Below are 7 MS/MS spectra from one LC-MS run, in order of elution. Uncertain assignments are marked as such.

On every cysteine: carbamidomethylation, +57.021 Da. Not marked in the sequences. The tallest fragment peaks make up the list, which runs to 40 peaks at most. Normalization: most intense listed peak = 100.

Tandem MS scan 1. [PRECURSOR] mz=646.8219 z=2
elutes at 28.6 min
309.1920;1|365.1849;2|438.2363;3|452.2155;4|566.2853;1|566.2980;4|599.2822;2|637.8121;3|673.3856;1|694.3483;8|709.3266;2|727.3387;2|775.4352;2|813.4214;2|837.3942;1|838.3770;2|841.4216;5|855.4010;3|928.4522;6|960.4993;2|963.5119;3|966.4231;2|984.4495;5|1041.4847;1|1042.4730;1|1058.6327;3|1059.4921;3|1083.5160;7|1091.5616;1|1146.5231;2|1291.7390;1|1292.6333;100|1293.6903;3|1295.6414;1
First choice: no reliable match

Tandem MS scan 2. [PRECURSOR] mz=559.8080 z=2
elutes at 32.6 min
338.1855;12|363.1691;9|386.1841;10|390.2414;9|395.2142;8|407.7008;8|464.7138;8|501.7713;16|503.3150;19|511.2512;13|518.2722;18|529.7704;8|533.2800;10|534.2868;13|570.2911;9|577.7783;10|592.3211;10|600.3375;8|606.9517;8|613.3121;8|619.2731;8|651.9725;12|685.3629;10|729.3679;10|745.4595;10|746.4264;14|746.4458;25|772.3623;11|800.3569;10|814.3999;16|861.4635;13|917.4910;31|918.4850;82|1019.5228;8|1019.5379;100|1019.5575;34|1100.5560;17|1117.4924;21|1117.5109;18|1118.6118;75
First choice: unknown

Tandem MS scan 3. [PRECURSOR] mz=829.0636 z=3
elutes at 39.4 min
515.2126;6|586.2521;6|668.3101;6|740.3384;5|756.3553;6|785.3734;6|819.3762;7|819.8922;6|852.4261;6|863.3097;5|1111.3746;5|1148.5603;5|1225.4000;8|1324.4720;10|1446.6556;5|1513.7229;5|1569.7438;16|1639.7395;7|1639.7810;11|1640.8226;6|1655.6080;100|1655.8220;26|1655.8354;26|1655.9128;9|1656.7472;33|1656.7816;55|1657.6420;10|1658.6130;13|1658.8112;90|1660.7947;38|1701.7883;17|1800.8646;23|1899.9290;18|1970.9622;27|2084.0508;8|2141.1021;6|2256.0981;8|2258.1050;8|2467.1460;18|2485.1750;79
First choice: NDN(deam)GLAVVMGHEVSHALAGHGNER
Probability correct: 0.80
Next best: nothing close
Peak annotations: 740.3384 = y7; 1148.5603 = y11; 1513.7229 = y14; 1701.7883 = y16; 1800.8646 = y17; 1899.9290 = y18; 1970.9622 = y19; 2084.0508 = y20; 2141.1021 = y21; 2256.0981 = y22; 515.2126 = b5; 586.2521 = b6; 2485.1750 = precursor

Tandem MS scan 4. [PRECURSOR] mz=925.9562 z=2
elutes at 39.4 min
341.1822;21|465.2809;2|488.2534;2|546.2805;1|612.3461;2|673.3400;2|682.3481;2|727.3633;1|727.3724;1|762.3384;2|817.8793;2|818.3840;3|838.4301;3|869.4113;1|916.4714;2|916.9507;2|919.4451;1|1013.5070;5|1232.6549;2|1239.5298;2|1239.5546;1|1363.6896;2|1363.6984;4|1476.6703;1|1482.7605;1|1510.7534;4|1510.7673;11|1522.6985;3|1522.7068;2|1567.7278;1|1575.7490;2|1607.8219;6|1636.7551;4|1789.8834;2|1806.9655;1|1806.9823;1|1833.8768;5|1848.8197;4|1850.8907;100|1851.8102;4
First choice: ITLHFDSTNFEGNVQ(deam)K
Probability correct: 0.85
Next best: nothing close
Elemental formula: C82H123N21O28; Monoisotopic mass: 1849.8846 Da; Mass error: +7.1 ppm; Bonds covered: 9 of 15; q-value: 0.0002
Peak annotations: 546.2805 = y5; 1239.5546 = y11; 762.3384 = y13^2; 1636.7551 = y14; 869.4113 = y15^2; 465.2809 = b4; 612.3461 = b5; 727.3724 = b6; 1476.6703 = b13; 1575.7490 = b14; 916.9507 = precursor-18^2; 1850.8907 = precursor

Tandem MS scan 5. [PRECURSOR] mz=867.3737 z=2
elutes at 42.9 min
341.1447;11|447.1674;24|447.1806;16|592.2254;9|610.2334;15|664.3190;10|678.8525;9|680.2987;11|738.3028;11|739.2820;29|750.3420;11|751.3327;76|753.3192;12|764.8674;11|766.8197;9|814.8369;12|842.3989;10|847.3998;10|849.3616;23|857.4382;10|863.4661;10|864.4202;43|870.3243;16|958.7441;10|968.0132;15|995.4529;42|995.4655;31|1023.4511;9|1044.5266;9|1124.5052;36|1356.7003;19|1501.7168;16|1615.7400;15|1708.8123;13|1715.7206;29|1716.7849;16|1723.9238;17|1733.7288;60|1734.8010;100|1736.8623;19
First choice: TTEDYQ(deam)MLANDFER
Probability correct: 0.90
Next best: nothing close
Elemental formula: C73H108N18O29S; Monoisotopic mass: 1732.7250 Da; Mass error: +4.5 ppm; Bonds covered: 6 of 13; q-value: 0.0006
Peak annotations: 680.2987 = y5; 751.3327 = y6; 864.4202 = y7; 995.4655 = y8; 1124.5052 = y9; 447.1674 = b4; 610.2334 = b5; 739.2820 = b6; 870.3243 = b7; 847.3998 = y7-17; 592.2254 = b5-18; 1733.7288 = precursor

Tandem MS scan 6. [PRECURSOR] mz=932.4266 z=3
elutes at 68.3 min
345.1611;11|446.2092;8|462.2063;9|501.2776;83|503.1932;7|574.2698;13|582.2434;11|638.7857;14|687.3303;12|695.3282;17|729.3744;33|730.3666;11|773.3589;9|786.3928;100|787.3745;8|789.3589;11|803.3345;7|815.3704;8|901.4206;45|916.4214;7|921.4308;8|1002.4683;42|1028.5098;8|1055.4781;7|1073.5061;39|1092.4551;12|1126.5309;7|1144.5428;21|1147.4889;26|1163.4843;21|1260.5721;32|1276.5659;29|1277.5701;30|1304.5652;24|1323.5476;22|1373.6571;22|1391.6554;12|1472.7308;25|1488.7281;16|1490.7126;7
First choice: unknown

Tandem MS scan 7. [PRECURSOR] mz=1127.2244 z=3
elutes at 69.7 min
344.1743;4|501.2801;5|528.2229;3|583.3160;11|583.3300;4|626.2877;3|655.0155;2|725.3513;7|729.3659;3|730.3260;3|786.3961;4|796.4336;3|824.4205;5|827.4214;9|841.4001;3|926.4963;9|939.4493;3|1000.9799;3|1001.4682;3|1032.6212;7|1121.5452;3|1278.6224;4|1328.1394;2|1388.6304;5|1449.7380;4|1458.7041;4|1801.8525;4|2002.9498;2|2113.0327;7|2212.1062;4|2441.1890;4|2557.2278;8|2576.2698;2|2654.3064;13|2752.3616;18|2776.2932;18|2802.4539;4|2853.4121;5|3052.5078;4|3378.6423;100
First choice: YYAEVVVDLDVIAEPMIADPDVNN(deam)EDVSKR
Probability correct: 0.40
Next best: YYAEVVVDLDVIAEPMIADPDVN(deam)NEDVSKR (0.35); YYAEVVVDLDVIAEPMIADPDVNNEDVSKR selected as M+1 (0.05)
Peak annotations under the best match: 1388.6304 = y12; 730.3260 = y13^2; 1000.9799 = y18^2; 2441.1890 = y22; 1278.6224 = y23^2; 1328.1394 = y24^2; 2853.4121 = y26; 626.2877 = b5; 725.3513 = b6; 824.4205 = b7; 939.4493 = b8; 2776.2932 = b25; 1121.5452 = precursor-17^3

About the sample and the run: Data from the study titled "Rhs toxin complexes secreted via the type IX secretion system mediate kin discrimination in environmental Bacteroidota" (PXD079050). Sample: Chryseobacterium nematophagum. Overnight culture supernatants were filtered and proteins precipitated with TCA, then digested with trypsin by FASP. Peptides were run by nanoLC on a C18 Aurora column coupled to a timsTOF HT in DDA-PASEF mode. Recorded for this sample: material: culture supernatant (secreted proteins); time: overnight culture; extract: TCA precipitation. Digest: trypsin. The instrument in this experiment was timsTOF HT.